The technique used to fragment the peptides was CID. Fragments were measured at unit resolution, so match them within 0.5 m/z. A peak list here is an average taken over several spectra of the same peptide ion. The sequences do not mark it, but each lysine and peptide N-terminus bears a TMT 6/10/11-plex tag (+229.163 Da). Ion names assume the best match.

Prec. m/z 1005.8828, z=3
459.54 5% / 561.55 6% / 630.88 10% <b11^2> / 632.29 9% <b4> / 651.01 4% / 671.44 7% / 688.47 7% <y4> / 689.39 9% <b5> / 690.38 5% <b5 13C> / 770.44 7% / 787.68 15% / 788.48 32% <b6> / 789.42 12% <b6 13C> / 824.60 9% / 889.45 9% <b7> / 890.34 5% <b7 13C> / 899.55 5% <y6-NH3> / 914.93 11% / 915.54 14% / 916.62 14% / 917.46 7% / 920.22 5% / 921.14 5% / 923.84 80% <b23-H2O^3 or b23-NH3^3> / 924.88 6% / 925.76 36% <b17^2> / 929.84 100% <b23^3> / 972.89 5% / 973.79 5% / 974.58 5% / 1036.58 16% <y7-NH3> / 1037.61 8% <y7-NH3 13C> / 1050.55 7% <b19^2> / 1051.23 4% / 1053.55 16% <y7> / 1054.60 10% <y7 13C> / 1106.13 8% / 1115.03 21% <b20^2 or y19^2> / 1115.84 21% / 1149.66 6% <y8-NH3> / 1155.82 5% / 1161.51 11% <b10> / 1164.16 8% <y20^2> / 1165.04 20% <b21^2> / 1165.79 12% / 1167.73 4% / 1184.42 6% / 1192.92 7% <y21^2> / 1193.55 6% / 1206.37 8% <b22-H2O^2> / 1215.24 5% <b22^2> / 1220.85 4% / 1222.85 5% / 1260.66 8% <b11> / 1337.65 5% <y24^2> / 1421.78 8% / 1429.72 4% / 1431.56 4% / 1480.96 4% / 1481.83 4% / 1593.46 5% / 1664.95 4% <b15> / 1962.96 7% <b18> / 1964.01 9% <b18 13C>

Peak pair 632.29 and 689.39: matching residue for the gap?
Gap: 57.10 | Match: glycine (G) | Residue mass: 57.02

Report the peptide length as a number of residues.
25 residues.

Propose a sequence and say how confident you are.
1. ISMAGVTTGNVGYLANAIHEVTKPN - 0.99